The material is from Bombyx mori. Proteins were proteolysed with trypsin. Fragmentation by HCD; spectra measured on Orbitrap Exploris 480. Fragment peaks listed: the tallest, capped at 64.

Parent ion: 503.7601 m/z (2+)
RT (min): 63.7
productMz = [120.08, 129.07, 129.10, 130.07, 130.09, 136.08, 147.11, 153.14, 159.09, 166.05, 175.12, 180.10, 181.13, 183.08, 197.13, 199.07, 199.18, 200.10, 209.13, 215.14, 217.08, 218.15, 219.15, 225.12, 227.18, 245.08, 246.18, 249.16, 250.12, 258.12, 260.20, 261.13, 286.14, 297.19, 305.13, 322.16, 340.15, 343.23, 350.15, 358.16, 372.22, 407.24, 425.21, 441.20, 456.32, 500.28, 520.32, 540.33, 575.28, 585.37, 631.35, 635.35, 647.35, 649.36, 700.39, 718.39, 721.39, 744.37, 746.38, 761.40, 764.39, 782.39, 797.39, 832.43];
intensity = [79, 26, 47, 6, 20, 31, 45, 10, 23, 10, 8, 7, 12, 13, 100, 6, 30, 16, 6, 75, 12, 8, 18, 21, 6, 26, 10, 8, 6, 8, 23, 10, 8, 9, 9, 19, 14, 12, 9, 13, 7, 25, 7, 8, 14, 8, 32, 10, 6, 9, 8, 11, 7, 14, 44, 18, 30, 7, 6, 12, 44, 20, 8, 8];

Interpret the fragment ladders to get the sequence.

With a charge of 2+, the precursor at m/z 503.7601 amounts to 1005.506 Da as a neutral molecule.

y fragments, read from the C-terminus, starting with one water and one proton (19.018):
y1 147.11: +128.09 = K
y2 260.20: +113.09 = L/I
y3 407.24: +147.04 = M(+15.99)
y4 520.32: +113.08 = L/I
y5 649.36: +129.04 = E
y6 764.39: +115.03 = D
Whole peptide (MH+) minus the last y ion: 242.12 = possibly E + L/I, or K + N (order not shown)

These singly charged ions give only part of the sequence: [242.12]DELM[Oxidation]LK. Mass does not tell L from I, so L stands for either.

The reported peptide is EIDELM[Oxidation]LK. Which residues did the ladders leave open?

242.12 Da is EI, whose residues add up to 242.127.
Whole peptide: calculated 1005.505 Da, measured 1005.506.

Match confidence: 99%
What each peak is: a2 (215.14) | y1-H2O (129.10) | y1 (147.11) | y6 (764.39) | y6-CH4SO (700.39) | y4 (520.32) | y3 (407.24) | y2 (260.20) | b2-H2O (225.12) | y1-NH3 (130.09) | y4-CH4SO (456.32) | y5 (649.36) | b3-H2O (340.15) | b3 (358.16) | y3-CH4SO (343.23) | y5-CH4SO (585.37) | y5-H2O (631.35) | y6-H2O (746.38)